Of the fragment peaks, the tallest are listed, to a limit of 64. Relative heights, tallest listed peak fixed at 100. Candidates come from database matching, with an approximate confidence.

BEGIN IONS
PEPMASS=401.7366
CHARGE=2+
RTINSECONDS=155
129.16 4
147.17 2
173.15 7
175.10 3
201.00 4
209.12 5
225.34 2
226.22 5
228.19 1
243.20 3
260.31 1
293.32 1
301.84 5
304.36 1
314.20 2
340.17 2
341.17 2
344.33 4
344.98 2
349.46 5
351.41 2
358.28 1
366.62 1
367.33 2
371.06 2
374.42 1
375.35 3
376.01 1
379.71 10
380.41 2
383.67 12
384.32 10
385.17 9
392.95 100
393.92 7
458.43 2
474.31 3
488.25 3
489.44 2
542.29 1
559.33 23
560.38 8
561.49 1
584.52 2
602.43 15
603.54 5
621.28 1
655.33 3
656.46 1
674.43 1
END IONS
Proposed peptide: TVKETPK
Posterior probability: 99%
Elemental formula: C35H63N9O12 | Intensity explained: 61% | Bond coverage: 4 of 6 | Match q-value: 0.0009 | Protein's organism: Bacteroides thetaiotaomicron
Ions assigned: 129.16 [y1-H2O], 147.17 [y1], 173.15 [a2], 201.00 [b2], 226.22 [y2-H2O], 301.84 [y5++], 392.95 [precursor-H2O++], 474.31 [y4], 559.33 [b5], 560.38 [b5 13C], 602.43 [y5], 603.54 [y5 13C]

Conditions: The sample comes from Bacteroides thetaiotaomicron. Cells harvested in mid-exponential phase; soluble proteome by sonication, then SDS-PAGE with 10 gel slices and trypsin digestion; nano-UPLC C18 reversed-phase on LTQ-Orbitrap. Recorded for this sample: strain: 3731. Protease for the digest: trypsin. The mass spectrometer used was LTQ Orbitrap Classic, with CID as the fragmentation method. Low-resolution MS/MS; allow 0.5 m/z on fragment masses.